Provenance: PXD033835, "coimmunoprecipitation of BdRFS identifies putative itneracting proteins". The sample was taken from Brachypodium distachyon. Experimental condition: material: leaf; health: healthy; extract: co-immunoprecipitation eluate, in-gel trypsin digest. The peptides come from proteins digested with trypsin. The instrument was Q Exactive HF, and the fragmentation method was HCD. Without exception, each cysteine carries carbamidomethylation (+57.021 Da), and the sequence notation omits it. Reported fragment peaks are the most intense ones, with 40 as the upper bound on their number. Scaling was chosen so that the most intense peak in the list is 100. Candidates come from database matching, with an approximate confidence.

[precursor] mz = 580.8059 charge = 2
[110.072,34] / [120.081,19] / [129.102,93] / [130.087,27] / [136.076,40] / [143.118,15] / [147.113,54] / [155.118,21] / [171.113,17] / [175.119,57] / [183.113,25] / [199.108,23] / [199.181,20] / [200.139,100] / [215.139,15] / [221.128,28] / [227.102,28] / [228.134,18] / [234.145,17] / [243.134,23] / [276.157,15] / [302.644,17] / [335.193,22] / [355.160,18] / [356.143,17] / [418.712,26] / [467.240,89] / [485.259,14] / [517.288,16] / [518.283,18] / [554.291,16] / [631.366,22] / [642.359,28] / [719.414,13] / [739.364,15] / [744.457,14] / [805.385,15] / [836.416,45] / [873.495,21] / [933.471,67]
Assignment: NLPPSMISSSK
Conf.: 99%
Chemical formula: C49H85N13O17S
Precursor error: +5.6 ppm
Protein match: Glucose-1-phosphate adenylyltransferase (LOC100839765, I1GNL6)
Location: 370-380
Residues the ladder does not order: N1-L2, S5-S9
Interpreted peaks: 129.10 y1-H2O | 130.09 y1-NH3 | 147.11 y1 | 200.14 a2 | 228.13 b2 | 234.15 y2 | 418.71 y8(2+) | 467.24 y9(2+) | 739.36 y7 | 836.42 y8 | 933.47 y9